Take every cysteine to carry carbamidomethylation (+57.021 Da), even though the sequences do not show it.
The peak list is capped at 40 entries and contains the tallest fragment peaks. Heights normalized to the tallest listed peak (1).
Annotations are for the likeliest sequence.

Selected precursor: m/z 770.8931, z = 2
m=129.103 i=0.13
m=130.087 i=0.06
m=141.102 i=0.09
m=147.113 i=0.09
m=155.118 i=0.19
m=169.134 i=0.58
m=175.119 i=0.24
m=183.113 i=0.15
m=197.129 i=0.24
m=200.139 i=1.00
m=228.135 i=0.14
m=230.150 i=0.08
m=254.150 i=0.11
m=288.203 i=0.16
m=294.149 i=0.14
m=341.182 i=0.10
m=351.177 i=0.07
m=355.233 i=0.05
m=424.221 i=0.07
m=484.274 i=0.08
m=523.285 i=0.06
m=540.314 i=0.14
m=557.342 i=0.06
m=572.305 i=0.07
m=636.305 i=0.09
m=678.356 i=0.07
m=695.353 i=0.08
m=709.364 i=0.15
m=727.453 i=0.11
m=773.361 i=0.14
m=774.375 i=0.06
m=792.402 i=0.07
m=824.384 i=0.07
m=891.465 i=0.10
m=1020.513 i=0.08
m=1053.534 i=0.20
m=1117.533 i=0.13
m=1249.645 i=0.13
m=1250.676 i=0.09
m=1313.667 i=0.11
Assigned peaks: 129.103 is y1-H2O; 130.087 is y1-NH3; 147.113 is y1; 200.139 is a2; 228.135 is b2; 230.150 is y2-CH4SO; 254.150 is int(PVG); 294.149 is y2; 341.182 is int(PVGS); 351.177 is int(VHN); 572.305 is y5-CH4SO; 636.305 is y5; 709.364 is y6-CH4SO; 773.361 is y6; 1053.534 is y10-CH4SO; 1117.533 is y10; 1313.667 is y12
Potential peptides:
1) NIPVGSTVHNVEM[+15.9949]K (prob. 90%)
Mods: oxidation on M13
Theoretical neutral mass: 1539.7715 Da
Mass error: +0.1 ppm
Explained intensity: 48%
Bonds covered: 6 of 13
Source protein: Large ribosomal subunit protein uL2 (rplB, B4F1I7)
Location: 134-147
Observed mass: 1539.772 Da

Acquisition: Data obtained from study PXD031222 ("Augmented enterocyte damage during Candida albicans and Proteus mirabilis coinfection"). Organisms in this study: Candida albicans and Proteus mirabilis HI4320. The sample: strain: HI4320; medium: KBM cell culture medium; treatment: none (unconditioned medium); time: 5 h. Enzyme: trypsin. The instrument in this experiment was Q Exactive HF.